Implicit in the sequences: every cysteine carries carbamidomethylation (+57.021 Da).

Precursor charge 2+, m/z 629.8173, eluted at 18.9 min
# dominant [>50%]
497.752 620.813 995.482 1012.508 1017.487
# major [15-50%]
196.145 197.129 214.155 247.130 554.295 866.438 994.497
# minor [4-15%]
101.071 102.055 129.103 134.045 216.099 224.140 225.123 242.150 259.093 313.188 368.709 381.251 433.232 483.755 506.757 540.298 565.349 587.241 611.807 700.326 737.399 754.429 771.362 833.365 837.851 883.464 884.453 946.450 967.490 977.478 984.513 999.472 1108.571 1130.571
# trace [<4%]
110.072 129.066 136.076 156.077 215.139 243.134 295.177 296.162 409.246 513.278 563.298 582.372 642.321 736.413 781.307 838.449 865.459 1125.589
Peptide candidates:
* QLAIRGDEELD	99%
Formula: C52H87N15O21
Calculated monoisotopic mass: 1257.6201 Da
Backbone bonds with an ion: 9 of 10
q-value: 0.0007
Observed mass: 1257.620 Da
Termini: one end was not made by the enzyme
Order not shown by the fragments: G6-D7
Identified fragments: 995.482 b(9)-NH3; 620.813 parent-H2O²⁺; 1012.508 b(9); 1017.487 y(9); 497.752 b(9)-H2O²⁺; 247.130 y(2); 214.155 a(2); 866.438 b(8)-NH3; 554.295 b(10)-H2O²⁺; 994.497 b(9)-H2O; 134.045 y(1); 242.150 b(2); 737.399 b(7)-NH3; 102.055 imm E; 946.450 y(8); 224.140 b(2)-H2O; 368.709 b(7)-H2O²⁺; 833.365 y(7); 984.513 a(9); 1130.571 y(10); 433.232 b(8)-H2O²⁺; 883.464 b(8); 225.123 b(2)-NH3; 506.757 b(9)²⁺; 565.349 b(5)-NH3; 313.188 b(3); 1108.571 b(10)-NH3; 999.472 y(9)-H2O; 101.071 a(1); 754.429 b(7); 259.093 internal-EE; 295.177 b(3)-H2O; 736.413 b(7)-H2O; 296.162 b(3)-NH3; 865.459 b(8)-H2O; 563.298 b(10)²⁺; 409.246 b(4)-NH3; 215.139 internal-EL-CO; 1125.589 b(10); 582.372 b(5); 243.134 internal-EL

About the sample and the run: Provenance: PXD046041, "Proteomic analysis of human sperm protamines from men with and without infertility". The sample comes from Homo sapiens. Experimental condition: material: sperm; extract: acid-extracted protamines, gel bands of protamine 1 and 2. Proteins were proteolysed with chymotrypsin. Acquired on Orbitrap Fusion Lumos.